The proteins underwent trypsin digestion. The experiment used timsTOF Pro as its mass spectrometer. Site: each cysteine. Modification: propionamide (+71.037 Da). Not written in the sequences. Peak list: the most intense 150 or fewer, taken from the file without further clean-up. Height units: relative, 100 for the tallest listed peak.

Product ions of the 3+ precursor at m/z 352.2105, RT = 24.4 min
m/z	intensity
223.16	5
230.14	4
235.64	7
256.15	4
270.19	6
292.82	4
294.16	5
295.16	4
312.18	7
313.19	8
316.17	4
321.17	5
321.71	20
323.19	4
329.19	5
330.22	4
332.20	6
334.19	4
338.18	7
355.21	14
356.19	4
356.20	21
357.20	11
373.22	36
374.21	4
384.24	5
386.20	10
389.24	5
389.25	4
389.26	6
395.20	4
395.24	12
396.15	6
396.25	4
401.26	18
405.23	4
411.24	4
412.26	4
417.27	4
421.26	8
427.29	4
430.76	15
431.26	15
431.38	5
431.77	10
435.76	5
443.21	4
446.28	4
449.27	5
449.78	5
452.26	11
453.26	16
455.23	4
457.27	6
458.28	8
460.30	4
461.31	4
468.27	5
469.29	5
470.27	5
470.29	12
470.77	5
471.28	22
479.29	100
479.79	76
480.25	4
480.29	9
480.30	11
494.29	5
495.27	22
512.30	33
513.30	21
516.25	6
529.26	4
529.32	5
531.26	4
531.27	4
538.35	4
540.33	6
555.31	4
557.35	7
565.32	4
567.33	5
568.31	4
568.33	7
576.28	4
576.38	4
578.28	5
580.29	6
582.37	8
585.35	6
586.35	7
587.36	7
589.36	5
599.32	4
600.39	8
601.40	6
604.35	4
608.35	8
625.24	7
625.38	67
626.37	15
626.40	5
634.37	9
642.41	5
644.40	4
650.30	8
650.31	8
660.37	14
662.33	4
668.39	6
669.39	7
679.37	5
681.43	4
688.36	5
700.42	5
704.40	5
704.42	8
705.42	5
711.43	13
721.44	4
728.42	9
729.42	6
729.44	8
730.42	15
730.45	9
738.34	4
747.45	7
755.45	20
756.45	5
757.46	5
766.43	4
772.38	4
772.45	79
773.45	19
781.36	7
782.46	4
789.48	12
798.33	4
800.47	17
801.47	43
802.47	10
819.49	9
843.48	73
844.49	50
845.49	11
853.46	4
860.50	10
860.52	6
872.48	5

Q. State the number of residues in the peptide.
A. Number of residues: 9.

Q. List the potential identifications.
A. PPAFIRPTR (confidence 99%)

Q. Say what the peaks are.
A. 270.19 internal-IR; 313.19 y5-NH3^2; 316.17 internal-PAF; 321.71 y5^2; 332.20 internal-AFI; 355.21 y3-H2O; 356.20 y3-NH3; 357.20 y3-NH3+i; 373.22 y3; 395.24 y6^2; 417.27 internal-FIR; 430.76 y7^2; 431.26 y7^2+i; 431.77 y7^2+2i; 470.29 y8-H2O^2; 470.77 y8-NH3^2; 479.29 y8^2; 479.79 y8^2+i; 480.29 y8^2+2i; 512.30 y4-NH3; 513.30 y4-NH3+i; 529.32 y4; 585.35 internal-PAFIR; 625.38 y5-NH3; 642.41 y5; 772.45 y6-NH3; 773.45 y6-NH3+i; 789.48 y6; 843.48 y7-NH3; 844.49 y7-NH3+i; 845.49 y7-NH3+2i; 860.52 y7